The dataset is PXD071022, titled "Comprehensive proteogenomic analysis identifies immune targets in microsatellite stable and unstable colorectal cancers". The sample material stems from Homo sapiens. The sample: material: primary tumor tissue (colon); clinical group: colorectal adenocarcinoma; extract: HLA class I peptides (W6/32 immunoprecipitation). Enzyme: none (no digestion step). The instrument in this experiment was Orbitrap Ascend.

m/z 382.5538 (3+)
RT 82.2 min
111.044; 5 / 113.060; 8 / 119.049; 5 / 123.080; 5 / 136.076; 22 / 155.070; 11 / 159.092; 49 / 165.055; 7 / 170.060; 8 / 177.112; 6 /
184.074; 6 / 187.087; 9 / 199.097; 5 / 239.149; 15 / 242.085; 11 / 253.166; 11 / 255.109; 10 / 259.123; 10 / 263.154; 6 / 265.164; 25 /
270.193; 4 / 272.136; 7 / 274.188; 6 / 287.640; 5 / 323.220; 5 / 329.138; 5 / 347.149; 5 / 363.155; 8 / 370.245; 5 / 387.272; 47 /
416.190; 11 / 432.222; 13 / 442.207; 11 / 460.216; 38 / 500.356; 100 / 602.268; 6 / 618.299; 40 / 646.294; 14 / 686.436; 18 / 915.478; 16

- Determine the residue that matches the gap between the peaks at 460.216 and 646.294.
  The match is tryptophan (W): gap 186.078, residue mass 186.079.

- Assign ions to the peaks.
  y3: 387.27
y4: 500.36
y5: 686.44
b2: 272.14
b4: 460.22
b5: 646.29
b7: 915.48
y3-NH3: 370.25
b2-NH3: 255.11
b4-H2O: 442.21
a4: 432.22
a5: 618.30
int. IR: 270.19
Imm-W: 159.09

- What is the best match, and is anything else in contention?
  #1 DRSTWIRVI, probability 0.99

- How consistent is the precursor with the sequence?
  Computed m/z 382.5524, giving +3.7 ppm error.

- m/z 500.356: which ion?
  That's y4 at m/z 500.356, in other words the last 4 residues (IRVI), charge 1+.

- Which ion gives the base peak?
  You are looking at y4 at m/z 500.356, which corresponds to the last 4 residues (IRVI), charge 1+.

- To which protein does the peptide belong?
  Rho guanine nucleotide exchange factor 2 (ARHGEF2, Q92974), residues 558 to 566.